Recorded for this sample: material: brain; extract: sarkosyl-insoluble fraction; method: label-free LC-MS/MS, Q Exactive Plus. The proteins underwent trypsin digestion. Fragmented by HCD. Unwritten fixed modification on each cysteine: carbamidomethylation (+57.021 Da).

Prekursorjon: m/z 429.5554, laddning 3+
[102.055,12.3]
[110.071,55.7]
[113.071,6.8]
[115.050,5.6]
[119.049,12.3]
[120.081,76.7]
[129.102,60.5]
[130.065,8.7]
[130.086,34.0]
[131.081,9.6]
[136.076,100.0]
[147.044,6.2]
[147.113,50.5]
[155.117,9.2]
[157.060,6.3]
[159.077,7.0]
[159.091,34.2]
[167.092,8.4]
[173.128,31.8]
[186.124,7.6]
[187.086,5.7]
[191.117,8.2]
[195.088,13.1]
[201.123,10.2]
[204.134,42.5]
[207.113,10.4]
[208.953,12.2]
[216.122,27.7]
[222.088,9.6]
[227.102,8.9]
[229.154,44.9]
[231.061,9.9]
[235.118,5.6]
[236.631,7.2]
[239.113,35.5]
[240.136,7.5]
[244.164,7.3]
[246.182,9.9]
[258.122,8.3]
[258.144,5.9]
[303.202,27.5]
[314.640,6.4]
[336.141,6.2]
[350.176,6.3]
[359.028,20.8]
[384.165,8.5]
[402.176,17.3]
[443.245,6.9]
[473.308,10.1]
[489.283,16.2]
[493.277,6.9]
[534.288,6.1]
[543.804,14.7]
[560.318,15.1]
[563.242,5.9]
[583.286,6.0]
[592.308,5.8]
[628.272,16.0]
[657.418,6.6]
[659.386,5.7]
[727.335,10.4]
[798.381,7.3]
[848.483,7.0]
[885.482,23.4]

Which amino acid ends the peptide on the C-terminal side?
K = lysine.

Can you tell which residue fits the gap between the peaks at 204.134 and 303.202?
The gap comes to 99.068. The residue that fits is valine (V), residue mass 99.068.

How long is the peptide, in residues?
11 residues in total.

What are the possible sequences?
YTHPEVAWVGK - near certain, 99%

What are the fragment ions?
immonium E 102.055
immonium H 110.071
y1-H2O 129.102
y1-NH3 130.086
immonium Y 136.076
y1 147.113
immonium W 159.091
y2-H2O 186.124
y2 204.134
PE internal 227.102
HP internal 235.118
y4-NH3²⁺ 236.631
TH internal 239.113
AW internal 258.122
y3 303.202
b5²⁺ 314.640
b3-H2O 384.165
b3 402.176
y8²⁺ 443.245
y4 489.283
y5 560.318
PEVAW internal 583.286
b5 628.272
y6 659.386
b6 727.335
b7 798.381
y8 885.482

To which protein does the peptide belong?
Dihydrolipoyl dehydrogenase, mitochondrial (DLD, P09622), residues 394 to 404.

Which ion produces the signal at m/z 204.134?
m/z 204.134 is assigned as y2, that is, the last 2 residues (GK), charge 1+.